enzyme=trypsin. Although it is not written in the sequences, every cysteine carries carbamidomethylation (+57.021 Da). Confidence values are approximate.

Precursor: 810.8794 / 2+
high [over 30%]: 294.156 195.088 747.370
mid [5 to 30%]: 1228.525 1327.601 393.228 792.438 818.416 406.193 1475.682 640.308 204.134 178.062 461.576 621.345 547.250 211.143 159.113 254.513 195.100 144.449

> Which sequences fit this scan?
GHVVCSYAPLMSDGK
Posterior probability: 99%

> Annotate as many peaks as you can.
| m/z | ion |
|---|---|
| 195.088 | b2 |
| 204.134 | y2 |
| 211.143 | PL internal |
| 294.156 | b3 |
| 393.228 | b4 |
| 406.193 | y4 |
| 747.370 | y7 |
| 1228.525 | y11 |
| 1327.601 | y12 |

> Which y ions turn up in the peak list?
y2, y4, y7, y11 and y12.

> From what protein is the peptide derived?
Heme oxygenase HugZ (hugZ, O25087, Helicobacter pylori), residues 110 to 124.

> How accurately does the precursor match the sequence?
Calculated m/z: 810.8791; error: +0.4 ppm.